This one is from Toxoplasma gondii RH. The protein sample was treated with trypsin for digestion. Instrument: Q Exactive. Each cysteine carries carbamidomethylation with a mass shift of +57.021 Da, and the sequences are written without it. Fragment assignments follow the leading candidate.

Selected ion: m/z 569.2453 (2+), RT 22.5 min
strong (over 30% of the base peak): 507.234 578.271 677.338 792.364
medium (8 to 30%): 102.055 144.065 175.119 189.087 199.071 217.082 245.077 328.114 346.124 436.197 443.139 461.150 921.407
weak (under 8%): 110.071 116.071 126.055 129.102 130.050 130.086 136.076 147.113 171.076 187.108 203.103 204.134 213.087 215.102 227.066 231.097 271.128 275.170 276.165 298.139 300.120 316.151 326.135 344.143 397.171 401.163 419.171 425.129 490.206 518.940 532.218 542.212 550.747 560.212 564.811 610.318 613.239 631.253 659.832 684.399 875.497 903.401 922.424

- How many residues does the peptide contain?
  10 residues long.

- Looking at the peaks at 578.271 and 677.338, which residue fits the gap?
  Here the gap is 99.067, a match for valine (V) with its residue mass of 99.068.

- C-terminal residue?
  R = arginine.

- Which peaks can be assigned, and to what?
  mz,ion
175.119,y_1 +R
276.165,y_2 +T
436.197,y_3 +C
507.234,y_4 +A
578.271,y_5 +A
677.338,y_6 +V
792.364,y_7 +D
921.407,y_8 +E
217.082,b_2 +DT
346.124,b_3 +E
461.150,b_4 +D
631.253,b_6 +VA
419.171,y_3-NH3
490.206,y_4-NH3
903.401,y_8-H2O
199.071,b_2-H2O
328.114,b_3-H2O
443.139,b_4-H2O
542.212,b_5-H2O
613.239,b_6-H2O
189.087,a_2
187.108,internal DV-CO
203.103,internal TE-CO
213.087,internal TE-H2O
215.102,internal DV
227.066,internal ED-H2O
231.097,internal TE
245.077,internal ED
326.135,internal EDV-H2O
344.143,internal EDV
102.055,immonium E

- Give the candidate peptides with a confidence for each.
  DTEDVAACTR
Confidence: very strong, 99%

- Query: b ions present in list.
  b2, b3, b4 and b6.

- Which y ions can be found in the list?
  y1, y2, y3, y4, y5, y6, y7 and y8.